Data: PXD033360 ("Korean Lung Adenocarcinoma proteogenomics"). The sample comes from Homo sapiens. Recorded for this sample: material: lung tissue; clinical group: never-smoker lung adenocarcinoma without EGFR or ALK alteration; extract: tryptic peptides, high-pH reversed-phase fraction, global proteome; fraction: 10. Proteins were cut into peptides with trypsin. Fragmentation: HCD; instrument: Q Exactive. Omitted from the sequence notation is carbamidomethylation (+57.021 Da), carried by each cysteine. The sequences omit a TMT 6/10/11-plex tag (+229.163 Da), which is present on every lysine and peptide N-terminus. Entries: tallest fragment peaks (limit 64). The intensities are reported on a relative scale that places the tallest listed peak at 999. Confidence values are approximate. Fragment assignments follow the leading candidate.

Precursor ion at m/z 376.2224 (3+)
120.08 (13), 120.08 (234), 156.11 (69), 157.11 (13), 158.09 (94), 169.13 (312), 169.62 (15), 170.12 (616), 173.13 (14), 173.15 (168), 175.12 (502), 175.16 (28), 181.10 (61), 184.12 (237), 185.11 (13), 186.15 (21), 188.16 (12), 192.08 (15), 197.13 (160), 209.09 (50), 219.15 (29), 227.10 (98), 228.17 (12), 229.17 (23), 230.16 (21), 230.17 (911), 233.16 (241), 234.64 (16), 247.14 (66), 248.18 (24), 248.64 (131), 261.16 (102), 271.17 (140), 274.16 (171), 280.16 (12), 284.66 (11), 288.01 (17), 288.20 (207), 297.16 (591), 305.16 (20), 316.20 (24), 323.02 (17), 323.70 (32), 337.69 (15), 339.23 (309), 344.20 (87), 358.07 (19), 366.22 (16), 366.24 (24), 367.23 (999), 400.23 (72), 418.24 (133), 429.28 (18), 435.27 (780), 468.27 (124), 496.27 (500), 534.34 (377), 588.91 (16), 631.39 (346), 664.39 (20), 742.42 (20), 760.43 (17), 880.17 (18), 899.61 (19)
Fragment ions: 175.12 (y1), 288.20 (y2), 435.27 (y3), 534.34 (y4), 631.39 (y5), 316.20 (y5++), 760.43 (y6), 367.23 (b1), 184.12 (b1++), 496.27 (b2), 248.64 (b2++), 297.16 (b3++), 157.11 (y1-H2O), 158.09 (y1-NH3), 271.17 (y2-NH3), 418.24 (y3-NH3), 742.42 (y6-H2O), 337.69 (b4-H2O++), 339.23 (a1), 468.27 (a2), 169.13 (PV-CO internal), 197.13 (PV internal), 209.09 (EP-H2O internal), 219.15 (VF-CO internal), 227.10 (EP internal), 233.16 (FI-CO internal), 247.14 (VF internal), 261.16 (FI internal), 344.20 (PVF internal), 120.08 (imm F), 230.17 (whole tag)
Candidate peptides:
1) HEPVFIR [99%]
Elemental formula: C50[13C]4H84N13[15N]O12; Theoretical neutral mass: 1125.6498 Da; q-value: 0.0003; Measured neutral mass: 1125.645 Da; Residues whose order the peaks leave open: none